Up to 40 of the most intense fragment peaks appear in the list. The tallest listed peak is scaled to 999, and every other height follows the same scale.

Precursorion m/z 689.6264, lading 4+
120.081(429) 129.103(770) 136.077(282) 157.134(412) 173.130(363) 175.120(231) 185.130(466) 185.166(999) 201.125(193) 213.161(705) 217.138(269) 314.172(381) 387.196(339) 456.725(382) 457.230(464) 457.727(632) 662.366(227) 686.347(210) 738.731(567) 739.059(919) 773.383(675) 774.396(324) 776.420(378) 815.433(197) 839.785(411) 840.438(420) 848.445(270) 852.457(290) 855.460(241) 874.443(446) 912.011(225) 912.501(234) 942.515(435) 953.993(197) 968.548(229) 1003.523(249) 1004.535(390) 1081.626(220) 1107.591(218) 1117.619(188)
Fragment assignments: 776.42: y7, 1004.54: y9 +DL, 1117.62: y10 +I, 1107.59: y20++, 738.73: y20+++, 815.43: y22+++ +TE, 848.45: y23+++ +V, 213.16: b2 +VI, 1081.63: b10, 129.10: y1-H2O, 201.13: y2-NH3, 185.17: a2, 739.06: y20+++ 13C
Match: VIVTEPGKWAQDVSQIDLTVSRDAK
Estimated probability: 90%
PTMs: none
Formula: C121H199N33O40
Mass error: +7.7 ppm
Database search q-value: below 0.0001
Source protein: Bacterial capsule synthesis protein PGA_cap YfkN (DEACI_0585, A0A8S0WNU7)
Residues: 789-813
Stretches of unproven order: V1-I2, T4-E5, P6-A10, Q11-Q15, D17-L18, T19-K25

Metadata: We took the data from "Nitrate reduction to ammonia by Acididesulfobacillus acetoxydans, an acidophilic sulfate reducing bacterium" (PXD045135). Species: Acididesulfobacillus acetoxydans. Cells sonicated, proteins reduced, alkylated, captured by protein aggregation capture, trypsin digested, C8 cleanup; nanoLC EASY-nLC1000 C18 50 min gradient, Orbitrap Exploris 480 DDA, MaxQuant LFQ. Conditions of this sample: strain: DSM 29876; material: cells; medium: anoxic basal medium with glycerol and yeast extract; time: mid-exponential phase; treatment: sulfate as electron acceptor (20 mM sulfate). Protein cleavage by trypsin. Tandem mass spectra were obtained on Orbitrap Exploris 480 by means of HCD fragmentation.